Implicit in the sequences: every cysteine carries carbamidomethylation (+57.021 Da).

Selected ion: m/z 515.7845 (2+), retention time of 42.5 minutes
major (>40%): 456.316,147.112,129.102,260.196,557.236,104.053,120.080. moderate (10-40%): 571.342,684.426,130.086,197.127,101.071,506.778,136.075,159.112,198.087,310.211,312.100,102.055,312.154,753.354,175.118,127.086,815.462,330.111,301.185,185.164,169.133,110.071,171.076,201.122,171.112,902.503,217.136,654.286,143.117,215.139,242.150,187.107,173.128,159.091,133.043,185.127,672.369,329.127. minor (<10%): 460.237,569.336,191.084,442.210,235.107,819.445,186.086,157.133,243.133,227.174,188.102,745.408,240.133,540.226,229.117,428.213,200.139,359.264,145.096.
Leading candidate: QSMLDPVLK (confident, 99%)
Molecular formula: C45H79N11O14S; Calculated mass: 1029.5529 Da; Precursor error: +1.5 ppm; Explained intensity: 64%; Bond coverage: 8 of 8; Neutral mass: 1029.554 Da; Residues the ladder does not order: none
Annotated peaks: [(101.071, "a1"), (104.053, "immonium M"), (129.102, "y1-18"), (130.086, "y1-17"), (147.112, "y1"), (169.133, "int PV-28"), (188.102, "a2"), (197.127, "int PV"), (198.087, "b2-18"), (201.122, "int LD-28"), (229.117, "int LD"), (260.196, "y2"), (310.211, "int PVL"), (312.154, "int DPV"), (329.127, "b3-18"), (330.111, "b3-17"), (359.264, "y3"), (442.210, "b4-18"), (456.316, "y4"), (506.778, "prec-18(2+)"), (557.236, "b5-18"), (571.342, "y5"), (654.286, "b6-18"), (684.426, "y6"), (753.354, "b7-18"), (815.462, "y7"), (902.503, "y8")]

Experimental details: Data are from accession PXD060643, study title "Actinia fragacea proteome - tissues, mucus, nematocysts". The sample was taken from Actinia fragacea. The enzyme used for digestion was trypsin. Instrument of acquisition: Q Exactive HF.